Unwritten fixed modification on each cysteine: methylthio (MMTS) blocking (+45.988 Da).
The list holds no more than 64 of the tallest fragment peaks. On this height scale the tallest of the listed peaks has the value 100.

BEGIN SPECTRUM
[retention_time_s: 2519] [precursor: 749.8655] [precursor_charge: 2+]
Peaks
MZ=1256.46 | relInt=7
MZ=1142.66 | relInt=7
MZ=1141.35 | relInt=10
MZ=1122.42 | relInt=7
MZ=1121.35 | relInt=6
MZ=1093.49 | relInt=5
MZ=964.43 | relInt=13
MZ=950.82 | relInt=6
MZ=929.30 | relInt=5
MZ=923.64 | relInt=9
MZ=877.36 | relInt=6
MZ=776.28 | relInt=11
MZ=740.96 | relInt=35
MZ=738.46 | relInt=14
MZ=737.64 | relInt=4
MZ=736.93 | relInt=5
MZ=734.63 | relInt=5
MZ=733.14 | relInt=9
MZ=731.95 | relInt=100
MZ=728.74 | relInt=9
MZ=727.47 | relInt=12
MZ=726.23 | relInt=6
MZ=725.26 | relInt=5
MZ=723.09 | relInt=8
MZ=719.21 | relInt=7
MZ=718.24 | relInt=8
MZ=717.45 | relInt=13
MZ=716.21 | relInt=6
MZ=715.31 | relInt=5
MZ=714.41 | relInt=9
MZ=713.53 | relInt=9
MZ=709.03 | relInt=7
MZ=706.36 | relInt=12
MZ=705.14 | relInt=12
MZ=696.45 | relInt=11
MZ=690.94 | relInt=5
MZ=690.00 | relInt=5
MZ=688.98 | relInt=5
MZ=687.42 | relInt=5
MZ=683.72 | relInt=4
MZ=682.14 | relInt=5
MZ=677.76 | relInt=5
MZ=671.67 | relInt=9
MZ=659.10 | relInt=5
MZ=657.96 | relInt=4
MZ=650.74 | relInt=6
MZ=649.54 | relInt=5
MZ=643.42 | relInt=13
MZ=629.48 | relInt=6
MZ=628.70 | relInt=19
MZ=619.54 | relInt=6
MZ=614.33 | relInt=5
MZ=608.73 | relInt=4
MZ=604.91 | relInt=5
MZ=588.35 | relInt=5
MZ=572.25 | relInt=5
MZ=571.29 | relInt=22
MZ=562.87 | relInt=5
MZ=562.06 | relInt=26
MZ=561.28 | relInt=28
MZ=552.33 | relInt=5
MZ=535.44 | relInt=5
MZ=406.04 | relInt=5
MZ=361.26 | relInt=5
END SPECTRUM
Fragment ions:
361.26	y3
406.04	b3
628.70	y11^2+
643.42	y6-H2O
705.14	b6-H2O
723.09	b6
740.96	p-H2O^2+
776.28	y7
877.36	y8
964.43	y9
1093.49	y10
1121.35	b10-NH3
1256.46	y11
Top candidate: LEYESTN(+0.98)NSVTLK
Est. probability: 65%
Alternative assignments: LEYESTNN(+0.98)SVTLK - 35%
The fragments leave the site open.

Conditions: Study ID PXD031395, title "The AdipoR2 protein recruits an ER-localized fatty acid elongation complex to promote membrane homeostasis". The study's record names Caenorhabditis elegans and Homo sapiens. Sample conditions: material: whole worms; genotype: HA::PAQR-2 (endogenous tag); extract: anti-HA immunoprecipitate; method: Orbitrap Fusion, CID ion trap. The digest was prepared with trypsin. Fragmentation was done with CID. Fragment m/z values are accurate only to about 0.5.